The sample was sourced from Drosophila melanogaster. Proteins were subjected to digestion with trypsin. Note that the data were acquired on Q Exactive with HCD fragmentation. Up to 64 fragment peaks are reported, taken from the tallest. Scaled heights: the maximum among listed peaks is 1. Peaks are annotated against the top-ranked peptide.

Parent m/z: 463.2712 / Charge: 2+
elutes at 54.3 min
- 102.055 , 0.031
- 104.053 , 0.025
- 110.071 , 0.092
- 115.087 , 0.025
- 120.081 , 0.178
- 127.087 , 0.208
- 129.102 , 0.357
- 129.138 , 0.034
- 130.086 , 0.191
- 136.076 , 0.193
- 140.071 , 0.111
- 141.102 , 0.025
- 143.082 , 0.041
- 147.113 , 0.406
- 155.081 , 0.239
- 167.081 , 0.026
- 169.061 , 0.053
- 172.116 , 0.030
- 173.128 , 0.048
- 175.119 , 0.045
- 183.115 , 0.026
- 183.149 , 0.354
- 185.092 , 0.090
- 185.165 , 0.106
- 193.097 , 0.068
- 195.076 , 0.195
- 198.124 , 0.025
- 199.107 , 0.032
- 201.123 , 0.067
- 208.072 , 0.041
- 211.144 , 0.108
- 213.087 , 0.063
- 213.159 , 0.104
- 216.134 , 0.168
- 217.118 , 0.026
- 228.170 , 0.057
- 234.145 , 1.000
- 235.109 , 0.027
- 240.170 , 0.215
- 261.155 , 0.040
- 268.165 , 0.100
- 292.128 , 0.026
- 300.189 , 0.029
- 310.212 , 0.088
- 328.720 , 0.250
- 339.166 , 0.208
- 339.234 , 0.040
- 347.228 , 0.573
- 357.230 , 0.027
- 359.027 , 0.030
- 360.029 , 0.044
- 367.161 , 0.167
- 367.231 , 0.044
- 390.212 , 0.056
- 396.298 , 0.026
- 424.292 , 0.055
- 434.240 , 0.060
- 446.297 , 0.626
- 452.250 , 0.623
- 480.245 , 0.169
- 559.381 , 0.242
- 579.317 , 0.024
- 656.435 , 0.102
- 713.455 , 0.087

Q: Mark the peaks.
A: 147.113 [y1], 234.145 [y2], 347.228 [y3], 446.297 [y4], 559.381 [y5], 656.435 [y6], 328.720 [y6^2], 713.455 [y7], 357.230 [y7^2], 213.087 [b2], 367.161 [b4], 480.245 [b5], 579.317 [b6], 129.102 [y1-H2O], 130.086 [y1-NH3], 216.134 [y2-H2O], 217.118 [y2-NH3], 195.076 [b2-H2O], 185.092 [a2], 339.166 [a4], 452.250 [a5], 127.087 [int. GP-CO], 155.081 [int. GP], 173.128 [int. IS-CO], 183.115 [int. IS-H2O], 183.149 [int. PI-CO], 185.165 [int. IV-CO], 201.123 [int. IS], 211.144 [int. PI], 213.159 [int. IV], 268.165 [int. GPI], 300.189 [int. VIS], 310.212 [int. PIV], 367.231 [int. GPIV]

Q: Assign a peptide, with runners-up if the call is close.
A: [-17.0265]-QTGPIVISK
Probability: 0.99
Competing matches: nothing close

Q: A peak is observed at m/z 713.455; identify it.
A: The ion observed at m/z 713.455 is y7. It represents the last 7 residues (GPIVISK), charge 1+.

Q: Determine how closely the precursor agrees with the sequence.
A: Theoretical m/z = 463.2713, thus error = -0.2 ppm.